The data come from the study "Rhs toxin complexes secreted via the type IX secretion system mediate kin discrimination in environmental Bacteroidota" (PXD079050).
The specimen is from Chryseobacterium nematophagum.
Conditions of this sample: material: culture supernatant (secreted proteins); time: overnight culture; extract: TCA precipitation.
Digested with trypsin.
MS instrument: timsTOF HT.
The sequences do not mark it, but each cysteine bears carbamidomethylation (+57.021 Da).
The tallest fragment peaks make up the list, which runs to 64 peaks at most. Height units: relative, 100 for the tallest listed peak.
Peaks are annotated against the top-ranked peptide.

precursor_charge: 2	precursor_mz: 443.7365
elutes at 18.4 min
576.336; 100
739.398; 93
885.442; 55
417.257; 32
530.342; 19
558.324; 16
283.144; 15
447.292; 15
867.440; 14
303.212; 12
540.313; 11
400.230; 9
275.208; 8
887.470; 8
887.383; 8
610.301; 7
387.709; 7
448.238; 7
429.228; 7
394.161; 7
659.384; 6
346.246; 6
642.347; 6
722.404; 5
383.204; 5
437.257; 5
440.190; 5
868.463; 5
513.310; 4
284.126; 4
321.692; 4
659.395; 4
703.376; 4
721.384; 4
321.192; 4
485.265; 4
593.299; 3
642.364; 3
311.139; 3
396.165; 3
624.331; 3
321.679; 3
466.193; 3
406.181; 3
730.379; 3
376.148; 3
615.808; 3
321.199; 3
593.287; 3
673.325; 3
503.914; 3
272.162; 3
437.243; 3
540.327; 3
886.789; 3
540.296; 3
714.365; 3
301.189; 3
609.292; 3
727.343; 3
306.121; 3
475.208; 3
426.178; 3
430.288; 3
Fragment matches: [(275.208, "y2"), (283.144, "a2"), (301.189, "TAK internal"), (311.139, "b2"), (346.246, "y3"), (440.190, "b3"), (447.292, "y4"), (558.324, "y5-H2O"), (576.336, "y5")]
Best match: YFETAKK [probable]; or FYETAKK [outside chance]
These differ by one swap of neighbours.
Elemental formula: C42H63N9O12
Monoisotopic mass: 885.4596 Da
Cleavages seen: 4 of 6
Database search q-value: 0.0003
Measured neutral mass: 885.458 Da
Order not shown by the fragments: Y1-F2